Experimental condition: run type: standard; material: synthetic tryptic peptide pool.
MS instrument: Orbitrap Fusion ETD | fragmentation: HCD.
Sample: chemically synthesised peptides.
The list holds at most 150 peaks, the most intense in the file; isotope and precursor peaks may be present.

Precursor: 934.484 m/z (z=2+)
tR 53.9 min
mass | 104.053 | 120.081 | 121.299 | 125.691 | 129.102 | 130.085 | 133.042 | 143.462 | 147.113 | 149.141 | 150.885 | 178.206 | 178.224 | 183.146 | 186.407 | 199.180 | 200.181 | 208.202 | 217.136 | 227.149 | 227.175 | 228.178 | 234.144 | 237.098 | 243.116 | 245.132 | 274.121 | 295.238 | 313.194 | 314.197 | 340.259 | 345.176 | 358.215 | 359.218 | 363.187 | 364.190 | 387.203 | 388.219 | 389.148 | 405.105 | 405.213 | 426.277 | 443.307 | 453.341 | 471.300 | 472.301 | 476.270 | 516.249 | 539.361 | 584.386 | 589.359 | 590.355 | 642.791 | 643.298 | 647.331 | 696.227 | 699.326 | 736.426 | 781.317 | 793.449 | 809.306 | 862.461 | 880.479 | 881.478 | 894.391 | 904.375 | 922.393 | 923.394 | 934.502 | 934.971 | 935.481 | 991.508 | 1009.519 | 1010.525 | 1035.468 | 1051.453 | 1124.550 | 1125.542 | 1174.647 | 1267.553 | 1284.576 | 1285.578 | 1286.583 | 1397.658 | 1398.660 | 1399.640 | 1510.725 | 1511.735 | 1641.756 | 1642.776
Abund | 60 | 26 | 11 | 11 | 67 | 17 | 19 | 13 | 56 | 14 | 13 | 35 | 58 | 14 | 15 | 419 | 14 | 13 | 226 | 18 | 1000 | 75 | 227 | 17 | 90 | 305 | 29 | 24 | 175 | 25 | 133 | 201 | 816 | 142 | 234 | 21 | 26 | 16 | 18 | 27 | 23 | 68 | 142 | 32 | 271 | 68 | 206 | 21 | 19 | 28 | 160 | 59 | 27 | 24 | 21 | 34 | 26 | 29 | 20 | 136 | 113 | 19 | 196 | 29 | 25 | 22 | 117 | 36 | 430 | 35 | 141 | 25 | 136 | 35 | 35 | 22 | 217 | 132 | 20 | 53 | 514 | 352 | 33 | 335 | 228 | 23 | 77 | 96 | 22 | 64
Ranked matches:
* ILMLLC(cam)DESGFLIESK	firm, 99%
Calculated mass: 1866.9471 Da
Explained intensity: 79%
Bonds covered: 14 of 15
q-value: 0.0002
Observed mass: 1866.953 Da
Stretches of unproven order: none
Marked peaks:
* 104.053 = Imm-M
* 120.081 = Imm-F
* 129.102 = y1-H2O
* 130.085 = y1-NH3
* 133.042 = Imm-C(cam)
* 147.113 = y1
* 199.180 = a2
* 200.181 = a2+i
* 217.136 = int. LM-CO
* 227.175 = b2
* 228.178 = b2+i
* 234.144 = y2
* 245.132 = int. LM
* 274.121 = int. LC(cam)
* 345.176 = y3-H2O
* 358.215 = b3
* 359.218 = b3+i
* 363.187 = y3
* 364.190 = y3+i
* 387.203 = int. LLC(cam)
* 389.148 = int. LC(cam)D
* 405.105 = int. C(cam)DE
* 405.213 = int. SGFL
* 443.307 = a4
* 471.300 = b4
* 472.301 = b4+i
* 476.270 = y4
* 584.386 = b5
* 589.359 = y5
* 590.355 = y5+i
* 642.791 = y11²⁺
* 643.298 = y11²⁺+i
* 699.326 = y12²⁺
* 736.426 = y6
* 793.449 = y7
* 862.461 = y8-H2O
* 880.479 = y8
* 881.478 = y8+i
* 991.508 = y9-H2O
* 1009.519 = y9
* 1010.525 = y9+i
* 1124.550 = y10
* 1125.542 = y10+i
* 1267.553 = y11-NH3
* 1284.576 = y11
* 1285.578 = y11+i
* 1286.583 = y11+2i
* 1397.658 = y12
* 1398.660 = y12+i
* 1510.725 = y13
* 1511.735 = y13+i